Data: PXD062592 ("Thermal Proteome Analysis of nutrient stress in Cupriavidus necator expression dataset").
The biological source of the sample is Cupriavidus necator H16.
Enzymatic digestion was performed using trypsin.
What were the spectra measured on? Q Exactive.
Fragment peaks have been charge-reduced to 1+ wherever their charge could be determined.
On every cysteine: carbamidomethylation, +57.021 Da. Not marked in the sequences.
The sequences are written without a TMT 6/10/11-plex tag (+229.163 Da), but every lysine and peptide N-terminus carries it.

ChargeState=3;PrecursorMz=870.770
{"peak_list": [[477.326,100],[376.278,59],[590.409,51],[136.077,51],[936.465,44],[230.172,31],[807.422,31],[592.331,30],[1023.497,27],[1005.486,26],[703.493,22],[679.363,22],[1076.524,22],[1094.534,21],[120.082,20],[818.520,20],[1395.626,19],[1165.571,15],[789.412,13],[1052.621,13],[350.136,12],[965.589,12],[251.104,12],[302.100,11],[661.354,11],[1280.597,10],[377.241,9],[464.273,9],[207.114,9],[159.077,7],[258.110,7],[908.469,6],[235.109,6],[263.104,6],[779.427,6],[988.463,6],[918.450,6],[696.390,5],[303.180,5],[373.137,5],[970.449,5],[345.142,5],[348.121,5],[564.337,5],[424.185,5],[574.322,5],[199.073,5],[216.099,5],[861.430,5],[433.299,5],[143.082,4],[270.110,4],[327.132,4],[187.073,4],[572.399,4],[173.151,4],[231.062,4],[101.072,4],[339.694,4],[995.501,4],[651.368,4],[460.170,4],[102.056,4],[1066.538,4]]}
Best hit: FSQSQESAADDYSFDLLTK
Conf.: high
Monoisotopic mass: 2609.2903 Da | Explained intensity: 93% | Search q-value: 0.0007 | Precursor neutral mass: 2609.288 Da | Order taken from the database: none
Marked peaks: 101.072 imm. Q, 102.056 imm. E, 120.082 imm. F, 136.077 imm. Y, 143.082 internal AA, 159.077 internal SA, 187.073 internal AD, 207.114 internal SF-CO, 216.099 internal SQ, 230.172 intact tag, 231.062 internal DD, 235.109 internal SF, 251.104 internal YS, 258.110 internal QE, 263.104 internal FD, 302.100 internal ADD, 327.132 internal SQE-H2O, 345.142 internal SQE, 350.136 internal SFD, 373.137 internal AADD, 376.278 y1, 377.241 b1, 464.273 b2, 477.326 y2, 564.337 a3, 572.399 y3-H2O, 574.322 b3-H2O, 590.409 y3, 592.331 b3, 651.368 a4, 661.354 b4-H2O, 679.363 b4, 703.493 y4, 779.427 a5, 789.412 b5-H2O, 807.422 b5, 818.520 y5, 908.469 a6, 918.450 b6-H2O, 936.465 b6, 965.589 y6, 995.501 a7, 1005.486 b7-H2O, 1023.497 b7, 1052.621 y7, 1066.538 a8, 1076.524 b8-H2O, 1094.534 b8, 1165.571 b9, 1280.597 b10, 1395.626 b11